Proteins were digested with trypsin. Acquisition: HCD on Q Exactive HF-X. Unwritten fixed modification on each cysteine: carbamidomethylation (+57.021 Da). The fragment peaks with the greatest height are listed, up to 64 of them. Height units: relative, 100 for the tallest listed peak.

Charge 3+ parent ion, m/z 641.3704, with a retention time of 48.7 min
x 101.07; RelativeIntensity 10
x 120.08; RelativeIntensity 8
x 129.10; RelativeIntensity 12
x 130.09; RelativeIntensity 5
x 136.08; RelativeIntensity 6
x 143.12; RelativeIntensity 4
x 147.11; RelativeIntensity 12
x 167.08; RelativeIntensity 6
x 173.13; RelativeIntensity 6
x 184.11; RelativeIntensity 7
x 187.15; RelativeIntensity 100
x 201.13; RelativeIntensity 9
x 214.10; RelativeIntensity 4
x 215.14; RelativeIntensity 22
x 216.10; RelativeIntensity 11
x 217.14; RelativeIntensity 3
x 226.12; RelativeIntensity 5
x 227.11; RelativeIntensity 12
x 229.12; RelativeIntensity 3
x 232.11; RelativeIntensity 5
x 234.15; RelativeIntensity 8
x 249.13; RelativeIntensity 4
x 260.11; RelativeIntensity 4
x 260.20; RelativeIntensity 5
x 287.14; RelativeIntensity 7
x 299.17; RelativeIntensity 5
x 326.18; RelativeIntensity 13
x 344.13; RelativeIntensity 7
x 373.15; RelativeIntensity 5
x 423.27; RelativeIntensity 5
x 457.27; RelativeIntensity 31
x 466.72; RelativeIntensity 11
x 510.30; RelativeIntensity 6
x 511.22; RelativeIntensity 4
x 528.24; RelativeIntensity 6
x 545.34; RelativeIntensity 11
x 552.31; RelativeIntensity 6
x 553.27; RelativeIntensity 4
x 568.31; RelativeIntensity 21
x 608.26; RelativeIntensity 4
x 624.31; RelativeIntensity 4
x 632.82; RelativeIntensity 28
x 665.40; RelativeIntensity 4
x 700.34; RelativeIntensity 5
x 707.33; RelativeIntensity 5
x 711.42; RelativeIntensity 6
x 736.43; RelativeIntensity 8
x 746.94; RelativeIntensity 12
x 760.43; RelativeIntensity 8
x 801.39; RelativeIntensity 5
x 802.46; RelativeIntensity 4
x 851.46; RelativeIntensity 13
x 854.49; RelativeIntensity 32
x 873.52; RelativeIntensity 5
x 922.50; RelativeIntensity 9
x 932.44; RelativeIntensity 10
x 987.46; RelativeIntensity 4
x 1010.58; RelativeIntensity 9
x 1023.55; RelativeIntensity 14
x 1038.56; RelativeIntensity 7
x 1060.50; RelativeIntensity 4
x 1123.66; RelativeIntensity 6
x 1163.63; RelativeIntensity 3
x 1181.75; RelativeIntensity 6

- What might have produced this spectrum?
  TISQAAQVLHLSQPTLSK - confident

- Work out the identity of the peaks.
  101.07 = imm. Q, 129.10 = y1-H2O+, 130.09 = y1-NH3+, 147.11 = y1+, 187.15 = a2+, 215.14 = b2+, 234.15 = y2+, 287.14 = internal-SQA, 299.17 = internal-AQV, 545.34 = y5+, 711.42 = y13++, 746.94 = y14++, 760.43 = y7+, 802.46 = y15-NH3++, 854.49 = y16++, 873.52 = y8+, 1010.58 = y9+, 1123.66 = y10+